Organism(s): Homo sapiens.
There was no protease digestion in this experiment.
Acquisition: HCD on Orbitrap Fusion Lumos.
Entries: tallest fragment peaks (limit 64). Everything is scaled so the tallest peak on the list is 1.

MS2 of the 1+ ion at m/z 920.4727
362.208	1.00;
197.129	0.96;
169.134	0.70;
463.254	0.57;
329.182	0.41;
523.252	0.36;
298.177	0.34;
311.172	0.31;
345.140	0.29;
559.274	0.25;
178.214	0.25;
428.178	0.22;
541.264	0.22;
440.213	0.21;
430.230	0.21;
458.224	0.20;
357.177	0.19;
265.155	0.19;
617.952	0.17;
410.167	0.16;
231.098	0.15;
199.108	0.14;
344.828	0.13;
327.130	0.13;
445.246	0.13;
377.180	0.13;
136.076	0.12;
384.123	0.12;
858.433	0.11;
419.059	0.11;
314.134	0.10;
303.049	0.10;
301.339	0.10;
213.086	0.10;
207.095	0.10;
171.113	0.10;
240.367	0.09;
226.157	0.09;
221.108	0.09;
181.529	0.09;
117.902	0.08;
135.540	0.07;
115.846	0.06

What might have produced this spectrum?
1. TEGGITPVF, 99%

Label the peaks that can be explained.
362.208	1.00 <y3>;
197.129	0.96 <unassigned>;
169.134	0.70 <unassigned>;
463.254	0.57 <y4>;
329.182	0.41 <int GGIT>;
523.252	0.36 <unassigned>;
298.177	0.34 <int TPV>;
311.172	0.31 <unassigned>;
345.140	0.29 <b4>;
559.274	0.25 <b6>;
178.214	0.25 <unassigned>;
428.178	0.22 <unassigned>;
541.264	0.22 <b6-H2O>;
440.213	0.21 <b5-H2O>;
430.230	0.21 <a5>;
458.224	0.20 <b5>;
357.177	0.19 <int EGGI>;
265.155	0.19 <y2>;
617.952	0.17 <unassigned>;
410.167	0.16 <unassigned>;
231.098	0.15 <b2>;
199.108	0.14 <unassigned>;
344.828	0.13 <unassigned>;
327.130	0.13 <b4-H2O>;
445.246	0.13 <y4-H2O>;
377.180	0.13 <unassigned>;
136.076	0.12 <unassigned>;
384.123	0.12 <unassigned>;
858.433	0.11 <unassigned>;
419.059	0.11 <unassigned>;
314.134	0.10 <unassigned>;
303.049	0.10 <unassigned>;
301.339	0.10 <unassigned>;
213.086	0.10 <unassigned>;
207.095	0.10 <unassigned>;
171.113	0.10 <unassigned>;
240.367	0.09 <unassigned>;
226.157	0.09 <unassigned>;
221.108	0.09 <unassigned>;
181.529	0.09 <unassigned>;
117.902	0.08 <unassigned>;
135.540	0.07 <unassigned>;
115.846	0.06 <unassigned>

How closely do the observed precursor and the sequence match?
Error in ppm: +0.4 (calculated m/z 920.4724).

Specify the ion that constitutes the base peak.
m/z 362.208 represents y3, namely the last 3 residues (PVF), charge 1+.

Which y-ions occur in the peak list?
y2, y3 and y4.